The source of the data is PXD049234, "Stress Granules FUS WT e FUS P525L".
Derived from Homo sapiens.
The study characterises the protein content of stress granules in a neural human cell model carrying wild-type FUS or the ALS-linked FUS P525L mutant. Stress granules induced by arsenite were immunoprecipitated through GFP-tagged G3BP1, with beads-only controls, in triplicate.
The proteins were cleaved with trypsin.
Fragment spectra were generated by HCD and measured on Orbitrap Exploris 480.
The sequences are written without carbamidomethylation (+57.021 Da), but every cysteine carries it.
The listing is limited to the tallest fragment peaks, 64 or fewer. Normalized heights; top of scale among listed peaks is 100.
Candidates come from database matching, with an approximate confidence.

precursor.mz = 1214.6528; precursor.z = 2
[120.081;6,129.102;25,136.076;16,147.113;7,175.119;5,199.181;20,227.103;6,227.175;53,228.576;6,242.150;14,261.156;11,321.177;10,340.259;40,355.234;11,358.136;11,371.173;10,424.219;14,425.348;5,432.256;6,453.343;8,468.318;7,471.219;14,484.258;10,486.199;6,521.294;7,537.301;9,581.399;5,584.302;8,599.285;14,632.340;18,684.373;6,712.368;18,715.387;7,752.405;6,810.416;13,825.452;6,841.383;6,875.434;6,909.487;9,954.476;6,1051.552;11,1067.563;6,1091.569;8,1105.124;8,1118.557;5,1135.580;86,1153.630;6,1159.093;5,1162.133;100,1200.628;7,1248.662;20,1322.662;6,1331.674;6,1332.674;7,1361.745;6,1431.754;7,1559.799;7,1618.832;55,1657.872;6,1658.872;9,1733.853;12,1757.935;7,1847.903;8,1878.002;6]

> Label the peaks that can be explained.
y1 +K at 147.11 | y2 +N at 261.16 | y3 +Y at 424.22 | y4 +L at 537.30 | y6 +CL at 810.42 | y7 +V at 909.49 | y9 +PE at 1135.58 | y10 +L at 1248.66 | y11 +L at 1361.75 | y13 +PC at 1618.83 | y14 +D at 1733.85 | y15 +N at 1847.90 | b2 +IL at 227.18 | b3 +L at 340.26 | b4 +L at 453.34 | b5 +Q at 581.40 | b9 at 1067.56 | y1-H2O at 129.10 | y9-NH3 at 1118.56 | a2 at 199.18 | a4 at 425.35 | PE internal at 227.10 | LQ internal at 242.15 | LLQ internal at 355.23 | QND internal at 358.14 | PCL internal at 371.17 | LLLQ internal at 468.32 | LQND internal at 471.22 | PCLL internal at 484.26 | DPCL internal at 486.20 | PEVCL internal at 599.29 | PEVCLL internal at 712.37 | imm. Y at 136.08

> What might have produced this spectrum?
1. ILLLQNDPCLLPEVCLLYNK - 99%

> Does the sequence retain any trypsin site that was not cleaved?
No.